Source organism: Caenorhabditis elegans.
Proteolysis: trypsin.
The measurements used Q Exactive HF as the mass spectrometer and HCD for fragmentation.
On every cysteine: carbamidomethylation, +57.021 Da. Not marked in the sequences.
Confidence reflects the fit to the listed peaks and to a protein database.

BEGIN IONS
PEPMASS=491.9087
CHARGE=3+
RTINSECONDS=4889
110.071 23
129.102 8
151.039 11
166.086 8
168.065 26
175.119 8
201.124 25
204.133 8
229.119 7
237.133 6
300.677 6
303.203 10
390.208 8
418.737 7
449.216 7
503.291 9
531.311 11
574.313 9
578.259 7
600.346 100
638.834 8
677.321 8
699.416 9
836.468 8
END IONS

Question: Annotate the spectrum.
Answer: 110.07 [immonium H]; 175.12 [y1]; 201.12 [a2]; 229.12 [b2]; 237.13 [HV internal]; 300.68 [y5²⁺]; 390.21 [y3]; 418.74 [y7²⁺]; 503.29 [y4]; 574.31 [y10-H3PO4²⁺]; 600.35 [y5]; 638.83 [y11-H3PO4²⁺]; 677.32 [b6-H3PO4]; 699.42 [y6]; 836.47 [y7]

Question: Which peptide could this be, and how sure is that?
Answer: {"VES(+79.97)LEHVPLQSR": "99%"}

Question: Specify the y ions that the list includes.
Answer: y1, y3, y4, y5, y6 and y7.